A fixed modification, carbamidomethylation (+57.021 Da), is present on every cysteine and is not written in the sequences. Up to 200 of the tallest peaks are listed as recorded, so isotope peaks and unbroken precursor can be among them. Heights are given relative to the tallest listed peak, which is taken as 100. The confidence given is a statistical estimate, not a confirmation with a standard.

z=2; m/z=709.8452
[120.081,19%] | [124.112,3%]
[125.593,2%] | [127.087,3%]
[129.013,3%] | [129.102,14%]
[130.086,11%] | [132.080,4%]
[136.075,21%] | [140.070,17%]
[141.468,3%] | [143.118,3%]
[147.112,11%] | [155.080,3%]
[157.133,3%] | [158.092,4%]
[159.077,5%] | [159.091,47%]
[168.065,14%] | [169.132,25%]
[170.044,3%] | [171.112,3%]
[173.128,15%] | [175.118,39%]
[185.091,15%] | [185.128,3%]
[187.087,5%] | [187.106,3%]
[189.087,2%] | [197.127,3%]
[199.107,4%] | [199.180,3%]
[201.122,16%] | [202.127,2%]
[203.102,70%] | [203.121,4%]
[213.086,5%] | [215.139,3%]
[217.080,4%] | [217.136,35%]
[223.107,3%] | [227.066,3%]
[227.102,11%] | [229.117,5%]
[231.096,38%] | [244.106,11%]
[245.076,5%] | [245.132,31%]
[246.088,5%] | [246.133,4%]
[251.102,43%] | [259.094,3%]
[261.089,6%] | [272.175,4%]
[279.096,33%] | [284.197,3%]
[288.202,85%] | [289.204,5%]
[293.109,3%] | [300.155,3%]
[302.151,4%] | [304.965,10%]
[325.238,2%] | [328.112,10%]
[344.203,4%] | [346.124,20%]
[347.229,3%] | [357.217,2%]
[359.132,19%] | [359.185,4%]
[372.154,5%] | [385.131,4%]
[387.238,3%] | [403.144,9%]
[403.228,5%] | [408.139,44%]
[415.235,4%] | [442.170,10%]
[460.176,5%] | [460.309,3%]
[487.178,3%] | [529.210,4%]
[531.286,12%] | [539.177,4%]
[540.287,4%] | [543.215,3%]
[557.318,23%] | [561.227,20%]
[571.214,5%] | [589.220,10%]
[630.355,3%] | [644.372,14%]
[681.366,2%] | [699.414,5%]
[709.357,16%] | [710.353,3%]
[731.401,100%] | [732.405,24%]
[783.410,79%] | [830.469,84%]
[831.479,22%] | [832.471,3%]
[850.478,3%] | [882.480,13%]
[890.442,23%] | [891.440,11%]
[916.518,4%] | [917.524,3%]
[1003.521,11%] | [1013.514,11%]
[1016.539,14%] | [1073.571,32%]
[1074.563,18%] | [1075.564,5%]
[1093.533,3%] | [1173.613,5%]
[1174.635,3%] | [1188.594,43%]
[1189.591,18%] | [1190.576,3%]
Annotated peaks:
y1 +R	175.118
y2 +L	288.202
y3 +D	403.228
y4 +Q	531.286
y5 +L	644.372
y6 +S	731.401
y7 +V	830.469
y8 +W	1016.539
y9 +G	1073.571
y10 +D	1188.594
b2 +TE	231.096
b3 +D	346.124
b4 +G	403.144
b5 +W	589.220
y1-NH3	158.092
b2-H2O	213.086
b3-H2O	328.112
b4-H2O	385.131
b5-H2O	571.214
a2	203.102
a5	561.227
SL-CO internal	173.128
VS internal	187.106
SL internal	201.122
ED-CO internal	217.080
ED-H2O internal	227.066
DL internal	229.117
GW internal	244.106
ED internal	245.076
DGW internal	359.132
imm. W	159.091
SL internal iso1	202.127
y2 iso1	289.204
y6 iso1	732.405
y7 iso1	831.479
y10 iso1	1189.591
Putative IDs:
- TEDGWVSLQDLR (prob. 99%)
Modified residues: none | Calculated monoisotopic mass: 1417.6838 Da | Precursor error: -5.6 ppm | Taxon: Mus musculus

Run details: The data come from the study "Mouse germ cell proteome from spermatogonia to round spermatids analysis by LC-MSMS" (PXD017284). This sample is of Mus musculus origin. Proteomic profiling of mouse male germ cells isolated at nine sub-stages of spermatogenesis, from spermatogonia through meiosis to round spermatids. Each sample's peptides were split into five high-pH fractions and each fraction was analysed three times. Recorded for this sample: material: male germ cells; fraction: fraction 1. Protein cleavage by trypsin. Run on Q Exactive HF, fragmented with HCD.